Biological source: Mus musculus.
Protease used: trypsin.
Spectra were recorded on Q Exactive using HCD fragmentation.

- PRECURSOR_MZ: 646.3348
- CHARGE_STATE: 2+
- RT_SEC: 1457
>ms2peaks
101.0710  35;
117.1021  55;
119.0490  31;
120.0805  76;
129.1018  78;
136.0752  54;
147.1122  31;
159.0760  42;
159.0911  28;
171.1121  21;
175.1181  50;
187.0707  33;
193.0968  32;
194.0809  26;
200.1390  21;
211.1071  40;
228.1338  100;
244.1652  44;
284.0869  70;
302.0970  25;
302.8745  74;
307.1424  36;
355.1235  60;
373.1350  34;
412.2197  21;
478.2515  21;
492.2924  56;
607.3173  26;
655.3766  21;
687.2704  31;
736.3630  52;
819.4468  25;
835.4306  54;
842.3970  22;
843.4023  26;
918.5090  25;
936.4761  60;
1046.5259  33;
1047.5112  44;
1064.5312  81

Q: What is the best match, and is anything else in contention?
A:
1. VQQTVQ(+0.98)DLFGR (0.99)

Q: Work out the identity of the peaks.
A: immonium Q (101.0710) | immonium F (120.0805) | y1 (175.1181) | a2 (200.1390) | b2-NH3 (211.1071) | b2 (228.1338) | y4 (492.2924) | y5 (607.3173) | y6 (736.3630) | y7 (835.4306) | y8 (936.4761) | y9-H2O (1046.5259) | y9-NH3 (1047.5112) | y9 (1064.5312)

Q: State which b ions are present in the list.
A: b2.